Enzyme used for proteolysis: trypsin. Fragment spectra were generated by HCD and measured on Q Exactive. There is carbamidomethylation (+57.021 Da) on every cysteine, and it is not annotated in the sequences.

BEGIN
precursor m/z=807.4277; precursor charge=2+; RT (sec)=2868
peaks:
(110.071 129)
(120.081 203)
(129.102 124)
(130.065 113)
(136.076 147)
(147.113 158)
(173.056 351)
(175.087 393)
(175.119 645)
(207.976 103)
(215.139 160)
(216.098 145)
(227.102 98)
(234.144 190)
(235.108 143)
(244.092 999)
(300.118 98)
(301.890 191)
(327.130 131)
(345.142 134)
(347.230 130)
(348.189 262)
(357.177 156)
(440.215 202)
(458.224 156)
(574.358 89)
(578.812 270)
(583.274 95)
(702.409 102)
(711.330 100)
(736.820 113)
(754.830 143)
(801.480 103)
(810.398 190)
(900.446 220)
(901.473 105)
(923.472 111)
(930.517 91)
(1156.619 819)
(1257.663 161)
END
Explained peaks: 147.113 is y1; 234.144 is y2; 347.230 is y3; 574.358 is y5; 702.409 is y6; 801.480 is y7; 930.517 is y8; 1156.619 is y10; 578.812 is y10++; 1257.663 is y11; 173.056 is b2; 244.092 is b3; 357.177 is b4; 458.224 is b5; 129.102 is y1-H2O; 440.215 is b5-H2O; 216.098 is a3; 215.139 is int. LT; 227.102 is int. PE; 583.274 is int. PEEVQ; 711.330 is int. PEEVQQ
Leading candidate: DGALTPEEVQQVISK
Match probability: 99%
Chemical formula: C69H116N18O26
Mass error: +6.2 ppm
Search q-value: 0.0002
Precursor neutral mass: 1612.841 Da
Residues whose order the peaks leave open: D1-G2, P6-E7, Q11-V12